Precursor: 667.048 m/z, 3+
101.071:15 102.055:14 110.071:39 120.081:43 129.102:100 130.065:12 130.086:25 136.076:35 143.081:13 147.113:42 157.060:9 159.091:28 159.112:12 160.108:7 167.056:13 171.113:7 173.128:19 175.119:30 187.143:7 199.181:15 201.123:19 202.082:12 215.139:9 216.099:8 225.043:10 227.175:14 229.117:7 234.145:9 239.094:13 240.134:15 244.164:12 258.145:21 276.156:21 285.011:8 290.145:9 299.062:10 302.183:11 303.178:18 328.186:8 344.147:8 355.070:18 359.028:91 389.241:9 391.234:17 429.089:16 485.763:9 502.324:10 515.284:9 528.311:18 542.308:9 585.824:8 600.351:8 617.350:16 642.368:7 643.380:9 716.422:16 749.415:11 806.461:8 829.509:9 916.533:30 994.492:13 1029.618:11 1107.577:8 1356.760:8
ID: KKEEKPTEISLVDLIEK
Posterior probability: 99%
Lower-ranked matches: nothing close
Mods: none; Calculated mass: 1998.1249 Da; Explained intensity: 37%; Backbone bonds with an ion: 12 of 16; Protein match: Zinc finger CCCH domain-containing protein 15 homolog (CG8635, Q7JWR9); Residues: 212-228; Organism: Drosophila melanogaster; Precursor neutral mass: 1998.122 Da
What each peak is:
b2++	129.102
y1	147.113
y8	916.533
y1-NH3	130.086
b4++	258.145
y2	276.156
y5	617.350
y6	716.422
immonium E	102.055
b13++	749.415
y9	1029.618
y4	502.324
y7	829.509
b8++	485.763
b5	643.380
b9++	542.308
b4	515.284
y3	389.241
b10++	585.824
y12	1356.760
LVD internal	328.186
b11++	642.368

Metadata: The sample under study is from Drosophila melanogaster. Digest: trypsin. The spectra come from Q Exactive, and fragmentation was by HCD.